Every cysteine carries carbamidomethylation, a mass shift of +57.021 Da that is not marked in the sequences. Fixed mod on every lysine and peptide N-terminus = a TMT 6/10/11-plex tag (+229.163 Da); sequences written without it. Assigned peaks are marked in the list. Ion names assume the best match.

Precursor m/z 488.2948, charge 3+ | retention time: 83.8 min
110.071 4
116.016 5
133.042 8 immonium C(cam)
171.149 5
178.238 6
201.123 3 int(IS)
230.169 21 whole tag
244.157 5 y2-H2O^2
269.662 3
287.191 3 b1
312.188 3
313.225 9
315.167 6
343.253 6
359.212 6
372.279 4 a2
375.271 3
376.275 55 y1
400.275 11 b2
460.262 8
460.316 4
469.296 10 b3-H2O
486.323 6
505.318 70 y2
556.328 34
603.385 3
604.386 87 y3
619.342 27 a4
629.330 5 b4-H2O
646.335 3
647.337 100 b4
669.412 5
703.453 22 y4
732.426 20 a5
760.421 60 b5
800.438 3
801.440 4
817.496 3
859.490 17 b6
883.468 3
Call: GISCIVVEK
Estimated probability: 0.99
Chemical formula: C59[13C]8H117N13[15N]2O18S | Calculated mass: 1461.8631 Da | Precursor error: -0.3 ppm | Explained intensity: 80% | Bond coverage: 7 of 8 | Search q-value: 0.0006 | Protein: Acyl-CoA dehydrogenase family member 8 (ACAD8, A0ABI7XAX1) | Protein positions: 214-222 | Residues the ladder does not order: S3-C4

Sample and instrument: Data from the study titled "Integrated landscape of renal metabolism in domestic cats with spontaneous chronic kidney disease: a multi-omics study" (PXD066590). In terms of species, the sample is from Felis catus. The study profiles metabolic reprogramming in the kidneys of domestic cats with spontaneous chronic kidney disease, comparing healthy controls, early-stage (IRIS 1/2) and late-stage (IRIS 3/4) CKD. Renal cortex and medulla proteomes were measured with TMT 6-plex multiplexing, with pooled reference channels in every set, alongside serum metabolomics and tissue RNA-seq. Experimental condition: material: kidney medulla. Digestion: trypsin. Spectra from Orbitrap Fusion Lumos.